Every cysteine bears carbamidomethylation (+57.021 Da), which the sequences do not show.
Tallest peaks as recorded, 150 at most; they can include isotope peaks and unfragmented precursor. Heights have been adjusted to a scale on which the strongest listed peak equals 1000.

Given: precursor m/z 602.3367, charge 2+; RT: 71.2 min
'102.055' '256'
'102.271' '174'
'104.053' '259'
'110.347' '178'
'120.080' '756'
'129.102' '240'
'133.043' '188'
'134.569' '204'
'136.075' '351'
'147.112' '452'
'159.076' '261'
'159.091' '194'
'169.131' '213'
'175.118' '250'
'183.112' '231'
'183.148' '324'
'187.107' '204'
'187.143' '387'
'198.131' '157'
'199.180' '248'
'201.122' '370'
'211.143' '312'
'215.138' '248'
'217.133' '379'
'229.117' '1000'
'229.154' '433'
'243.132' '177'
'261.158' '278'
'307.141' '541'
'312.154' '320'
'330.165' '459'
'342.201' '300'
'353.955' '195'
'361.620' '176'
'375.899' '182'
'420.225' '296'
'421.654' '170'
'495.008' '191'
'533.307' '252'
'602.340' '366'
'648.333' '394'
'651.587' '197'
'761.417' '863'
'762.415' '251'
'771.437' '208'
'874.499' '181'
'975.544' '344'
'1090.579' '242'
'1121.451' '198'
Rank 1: LDTLIDLLCK (99%)
Error: +0.7 ppm; Matched intensity: 44%; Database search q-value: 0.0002; Protein match: Dynactin subunit 1 (LOC116291280, A0A6P8HNU3); Location: 683-692; Precursor neutral mass: 1202.659 Da; Termini: one end was not made by the enzyme; Stretches of unproven order: none
Ions assigned: 147.112 (y1), 307.141 (y2), 420.225 (y3), 533.307 (y4), 648.333 (y5), 761.417 (y6), 874.499 (y7), 975.544 (y8), 1090.579 (y9), 229.117 (b2), 330.165 (b3), 129.102 (y1-18), 312.154 (b3-18), 201.122 (a2), 342.201 (internal LID), 133.043 (immonium C(cam)), 762.415 (y6 iso1)

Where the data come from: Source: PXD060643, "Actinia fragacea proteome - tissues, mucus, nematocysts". The sample material stems from Actinia fragacea. Proteins were digested with trypsin. The instrument used was Q Exactive HF.